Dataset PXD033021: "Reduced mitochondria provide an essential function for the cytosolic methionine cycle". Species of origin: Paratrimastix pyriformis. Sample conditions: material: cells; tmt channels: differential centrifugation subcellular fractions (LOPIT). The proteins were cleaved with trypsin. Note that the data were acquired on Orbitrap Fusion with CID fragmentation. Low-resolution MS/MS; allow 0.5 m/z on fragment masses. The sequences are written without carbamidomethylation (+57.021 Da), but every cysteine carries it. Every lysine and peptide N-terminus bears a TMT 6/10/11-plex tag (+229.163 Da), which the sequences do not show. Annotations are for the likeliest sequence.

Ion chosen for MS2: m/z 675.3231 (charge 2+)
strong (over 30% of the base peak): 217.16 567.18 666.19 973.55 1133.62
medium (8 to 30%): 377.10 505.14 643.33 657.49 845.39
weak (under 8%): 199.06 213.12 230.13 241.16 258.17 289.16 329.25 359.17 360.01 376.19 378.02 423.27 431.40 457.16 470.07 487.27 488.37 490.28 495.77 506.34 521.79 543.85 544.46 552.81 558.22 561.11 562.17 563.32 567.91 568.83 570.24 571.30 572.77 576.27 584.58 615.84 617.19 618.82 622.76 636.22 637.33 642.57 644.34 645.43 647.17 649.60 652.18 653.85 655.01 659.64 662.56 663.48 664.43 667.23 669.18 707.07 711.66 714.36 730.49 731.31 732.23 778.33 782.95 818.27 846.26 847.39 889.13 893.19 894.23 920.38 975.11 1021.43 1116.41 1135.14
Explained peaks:
217.16: y2
377.10: y3
505.14: y4
636.22: y5
1021.43: y10
329.25: b1
457.16: b3
643.33: b5
714.36: b6
845.39: b7
973.55: b8
1133.62: b9
359.17: y3-H2O
818.27: y7-H2O
666.19: parent-H2O(2+)
378.02: y3+i
506.34: y4+i
637.33: y5+i
644.34: b5+i
846.26: b7+i
Best candidate: VGAGEAMQCPT [very strong, 99%]
Modifications: only the fixed ones
Elemental formula: C52[13C]4H93N14[15N]O19S2
Mass error: -0.1 ppm
Intensity explained: 66%
Cleavages seen: 7 of 10
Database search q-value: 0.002
Protein match: Trehalase (PAPYR_6111, A0ABQ8UFV5)
Specificity: one end was not made by the enzyme
Order not fixed by the main ion series: G2-A3, G4-E5, P10-T11